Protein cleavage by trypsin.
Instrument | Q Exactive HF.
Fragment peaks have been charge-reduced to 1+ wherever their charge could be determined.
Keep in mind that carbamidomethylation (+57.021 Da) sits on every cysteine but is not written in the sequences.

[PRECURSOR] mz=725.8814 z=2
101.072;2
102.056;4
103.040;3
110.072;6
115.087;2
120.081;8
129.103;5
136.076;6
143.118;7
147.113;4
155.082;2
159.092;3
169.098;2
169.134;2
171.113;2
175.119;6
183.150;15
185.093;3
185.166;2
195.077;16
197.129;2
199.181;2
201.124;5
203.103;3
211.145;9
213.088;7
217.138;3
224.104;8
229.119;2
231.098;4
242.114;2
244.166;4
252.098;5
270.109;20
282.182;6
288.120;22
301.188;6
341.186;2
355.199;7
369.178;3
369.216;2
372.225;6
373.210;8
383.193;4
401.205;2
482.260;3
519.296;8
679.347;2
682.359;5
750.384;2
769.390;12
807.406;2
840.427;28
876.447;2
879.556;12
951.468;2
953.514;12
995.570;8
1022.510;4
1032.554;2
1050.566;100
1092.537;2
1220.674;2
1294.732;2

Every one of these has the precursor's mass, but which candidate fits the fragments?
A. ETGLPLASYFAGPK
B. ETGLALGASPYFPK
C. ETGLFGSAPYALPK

Option A.

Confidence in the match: almost certain
Peak identities:
| m/z | ion |
|---|---|
| 1050.566 | y10 |
| 840.427 | y8 |
| 288.120 | b3 |
| 270.109 | b3-H2O |
| 183.150 | int LP-CO |
| 769.390 | y7 |
| 953.514 | y9 |
| 211.145 | int LP |
| 373.210 | a4 |
| 519.296 | y5 |
| 120.081 | imm F |
| 355.199 | y4-NH3 |
| 143.118 | int GL-CO |
| 213.088 | b2-H2O |
| 372.225 | y4 |
| 301.188 | y3 |
| 282.182 | int PLA |
| 136.076 | imm Y |
| 129.103 | y1-H2O |
| 682.359 | y6 |
| 244.166 | y2 |
| 383.193 | b4-H2O |
| 231.098 | b2 |
| 102.056 | a1 |
| 147.113 | y1 |
| 203.103 | a2 |
| 171.113 | int GL |
| 1220.674 | y12 |
| 401.205 | b4 |
| 679.347 | int PLASYF |
| 1032.554 | y10-H2O |
| 155.082 | int GP |
| 369.216 | int TGLP |